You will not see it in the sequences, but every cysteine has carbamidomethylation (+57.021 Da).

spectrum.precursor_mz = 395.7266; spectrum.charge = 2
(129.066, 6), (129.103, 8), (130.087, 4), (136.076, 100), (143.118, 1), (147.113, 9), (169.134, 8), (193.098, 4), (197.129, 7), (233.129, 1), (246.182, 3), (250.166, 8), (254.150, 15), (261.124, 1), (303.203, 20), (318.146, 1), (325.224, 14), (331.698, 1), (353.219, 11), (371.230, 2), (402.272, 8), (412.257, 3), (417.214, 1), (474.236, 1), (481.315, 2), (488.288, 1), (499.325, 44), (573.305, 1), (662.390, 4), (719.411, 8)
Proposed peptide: AGYPVGVK
Certainty: 0.99
PTMs: none | Monoisotopic mass: 789.4385 Da | Mass error: +0.2 ppm | Explained intensity: 90% | Bonds covered: 7 of 7 | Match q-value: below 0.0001 | Protein match: Large ribosomal subunit protein uL5 (rplE, A0AA86AQP0) | Location: 81-88 | Species: Sulfurospirillum multivorans | Order taken from the database: none
Ions assigned:
m/z 129.066: b2
m/z 129.103: y1-H2O
m/z 130.087: y1-NH3
m/z 136.076: imm. Y
m/z 147.113: y1
m/z 169.134: internal PV-CO
m/z 197.129: internal PV
m/z 233.129: internal YP-CO
m/z 246.182: y2
m/z 250.166: y5 2+
m/z 254.150: internal PVG
m/z 261.124: internal YP
m/z 303.203: y3
m/z 318.146: internal GYP
m/z 331.698: y6 2+
m/z 353.219: internal PVGV
m/z 402.272: y4
m/z 417.214: internal GYPV
m/z 499.325: y5
m/z 662.390: y6
m/z 719.411: y7

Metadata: Species in the dataset: Sulfurospirillum multivorans and Sulfurospirillum cavolei NBRC 109482. Sample conditions: material: cells; extract: crude extract, short SDS gel cleanup. Digestion of the proteins employed trypsin. Instrument and fragmentation method: Orbitrap Fusion, HCD.